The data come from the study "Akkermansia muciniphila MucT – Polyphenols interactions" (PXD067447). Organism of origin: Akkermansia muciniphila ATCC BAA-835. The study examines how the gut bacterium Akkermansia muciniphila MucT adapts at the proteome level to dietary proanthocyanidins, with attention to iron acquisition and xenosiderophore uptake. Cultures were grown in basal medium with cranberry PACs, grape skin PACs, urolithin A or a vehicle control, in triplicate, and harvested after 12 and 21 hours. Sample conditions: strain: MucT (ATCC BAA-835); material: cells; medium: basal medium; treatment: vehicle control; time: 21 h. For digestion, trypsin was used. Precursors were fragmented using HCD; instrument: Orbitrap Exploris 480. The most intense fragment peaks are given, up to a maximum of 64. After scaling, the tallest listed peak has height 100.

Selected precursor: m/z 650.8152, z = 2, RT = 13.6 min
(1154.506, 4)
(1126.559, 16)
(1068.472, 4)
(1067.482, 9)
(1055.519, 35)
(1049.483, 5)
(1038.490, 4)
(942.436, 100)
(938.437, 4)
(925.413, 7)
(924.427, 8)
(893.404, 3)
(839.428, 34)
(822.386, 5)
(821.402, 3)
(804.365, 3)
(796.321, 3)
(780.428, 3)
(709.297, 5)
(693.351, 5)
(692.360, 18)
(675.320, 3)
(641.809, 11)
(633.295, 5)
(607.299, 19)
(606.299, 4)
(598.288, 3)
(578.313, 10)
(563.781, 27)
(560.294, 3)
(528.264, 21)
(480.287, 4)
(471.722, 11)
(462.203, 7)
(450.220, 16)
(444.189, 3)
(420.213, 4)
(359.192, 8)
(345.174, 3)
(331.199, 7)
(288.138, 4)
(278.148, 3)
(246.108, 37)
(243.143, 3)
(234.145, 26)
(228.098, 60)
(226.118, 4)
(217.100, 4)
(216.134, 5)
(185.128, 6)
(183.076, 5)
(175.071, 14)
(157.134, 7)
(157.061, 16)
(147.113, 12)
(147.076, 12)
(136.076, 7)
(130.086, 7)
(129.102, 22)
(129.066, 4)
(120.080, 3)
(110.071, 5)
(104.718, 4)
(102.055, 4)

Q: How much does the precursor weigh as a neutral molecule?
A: M = (m/z − 1.00728) × 2 = 1299.616 Da.

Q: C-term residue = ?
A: Lysine (K).

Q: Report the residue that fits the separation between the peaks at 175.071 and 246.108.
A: The gap equals 71.037 and corresponds to alanine (A), which has a residue mass of 71.037.

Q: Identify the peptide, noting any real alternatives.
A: SSALCFNKSESK, 99%

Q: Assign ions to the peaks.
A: E immonium (102.055), F immonium (120.080), y1-H2O (129.102), y1-NH3 (130.086), a2 (147.076), y1 (147.113), b2-H2O (157.061), internal-AL-CO (157.134), b2 (175.071), internal-AL (185.128), y2-H2O (216.134), internal-LC (217.100), b3-H2O (228.098), y2 (234.145), internal-NK (243.143), b3 (246.108), internal-ALC (288.138), a4 (331.199), y3-H2O (345.174), b4 (359.192), y7++ (420.213), b5-H2O (444.189), y4 (450.220), b5 (462.203), y8++ (471.722), y9++ (528.264), y10++ (563.781), y5 (578.313), y11-H2O++ (598.288), y11++ (607.299), precursor-H2O++ (641.809), y6 (692.360), y7 (839.428), y8-H2O (924.427), y8-NH3 (925.413), b9 (938.437), y8 (942.436), y9-NH3 (1038.490), y9 (1055.519), b10 (1067.482), y10 (1126.559), b11 (1154.506)

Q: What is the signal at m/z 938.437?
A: m/z 938.437: b9, the first 9 residues (SSALCFNKS), charge 1+.

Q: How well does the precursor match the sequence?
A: Computed m/z 650.8137, giving +2.3 ppm error.